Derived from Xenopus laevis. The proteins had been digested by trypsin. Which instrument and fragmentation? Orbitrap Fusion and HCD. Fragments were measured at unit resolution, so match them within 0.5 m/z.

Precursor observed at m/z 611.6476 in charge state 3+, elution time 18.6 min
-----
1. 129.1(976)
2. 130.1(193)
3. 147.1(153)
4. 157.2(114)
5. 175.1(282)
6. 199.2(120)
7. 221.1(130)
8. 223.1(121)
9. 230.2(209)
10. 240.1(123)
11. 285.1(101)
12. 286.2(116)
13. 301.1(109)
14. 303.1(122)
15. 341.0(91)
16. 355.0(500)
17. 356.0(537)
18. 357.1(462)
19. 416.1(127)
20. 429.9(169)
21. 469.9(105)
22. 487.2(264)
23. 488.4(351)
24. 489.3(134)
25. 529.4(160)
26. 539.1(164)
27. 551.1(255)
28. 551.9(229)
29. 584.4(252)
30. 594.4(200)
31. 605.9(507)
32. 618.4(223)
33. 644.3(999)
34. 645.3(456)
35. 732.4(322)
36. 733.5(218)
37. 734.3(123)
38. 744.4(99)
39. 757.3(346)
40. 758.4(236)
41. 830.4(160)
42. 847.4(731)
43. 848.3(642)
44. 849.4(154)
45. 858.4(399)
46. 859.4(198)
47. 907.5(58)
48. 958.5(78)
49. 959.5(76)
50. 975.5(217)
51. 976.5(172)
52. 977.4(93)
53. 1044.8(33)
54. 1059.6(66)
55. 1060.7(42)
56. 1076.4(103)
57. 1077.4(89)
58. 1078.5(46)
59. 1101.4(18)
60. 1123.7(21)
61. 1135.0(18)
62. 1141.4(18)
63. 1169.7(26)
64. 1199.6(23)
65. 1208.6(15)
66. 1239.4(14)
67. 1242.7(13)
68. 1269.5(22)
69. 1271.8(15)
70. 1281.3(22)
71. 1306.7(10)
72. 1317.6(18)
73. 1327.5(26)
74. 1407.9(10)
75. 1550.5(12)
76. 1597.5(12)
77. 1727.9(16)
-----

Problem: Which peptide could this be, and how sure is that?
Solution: {"RESGVDLTKDNMALQR": "very high"}

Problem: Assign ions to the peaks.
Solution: a(1) at 129.1; y(1) at 175.1; y(2)-H2O at 285.1; b(2) at 286.2; y(2) at 303.1; b(8)^2 at 429.9; y(4) at 487.2; y(8)^2 at 488.4; b(5) at 529.4; y(9)^2 at 539.1; b(10)^2 at 551.1; p-H2O^3 at 605.9; y(5) at 618.4; b(6) at 644.3; b(6) isotope at 645.3; y(6) at 732.4; b(7) at 757.3; y(7) at 847.4; b(8) at 858.4; b(8) isotope at 859.4; y(8) at 975.5; y(8) isotope at 976.5; y(9)-NH3 at 1059.6; y(9)-NH3 isotope at 1060.7; y(9) at 1076.4; y(9) isotope at 1077.4; b(10) at 1101.4

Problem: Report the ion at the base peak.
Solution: At m/z 644.3: b(6), corresponding to the first 6 residues (RESGVD), charge 1+.

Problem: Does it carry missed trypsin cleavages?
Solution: 2, C-terminal to R1 and K9.